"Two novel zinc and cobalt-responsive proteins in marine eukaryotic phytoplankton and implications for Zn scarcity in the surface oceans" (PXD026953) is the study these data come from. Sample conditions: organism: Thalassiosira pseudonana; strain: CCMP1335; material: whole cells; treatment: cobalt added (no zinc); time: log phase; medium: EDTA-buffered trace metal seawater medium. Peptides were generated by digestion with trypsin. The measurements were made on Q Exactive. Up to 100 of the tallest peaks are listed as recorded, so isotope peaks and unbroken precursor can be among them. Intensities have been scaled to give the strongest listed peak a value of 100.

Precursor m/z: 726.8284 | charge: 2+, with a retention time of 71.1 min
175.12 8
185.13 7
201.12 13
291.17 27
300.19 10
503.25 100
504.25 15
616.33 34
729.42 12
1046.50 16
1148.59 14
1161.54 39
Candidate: GSFDDDSILPDGSK [0.90]
Molecular formula: C61H93N15O26
Calculated monoisotopic mass: 1451.6416 Da
Intensity explained: 87%
Bonds covered: 6 of 13
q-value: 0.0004
Protein match: Enoyl-reductase [NADH] (EAR1, B8BXA1)
Protein positions: 59-72
Residues the ladder does not order: G1-F3, D5-S7, P10-D11, G12-K14
Assigned peaks: 201.12 = int. SI; 291.17 = y3; 503.25 = y5; 504.25 = y5 isotope; 616.33 = y6; 729.42 = y7; 1046.50 = y10; 1161.54 = y11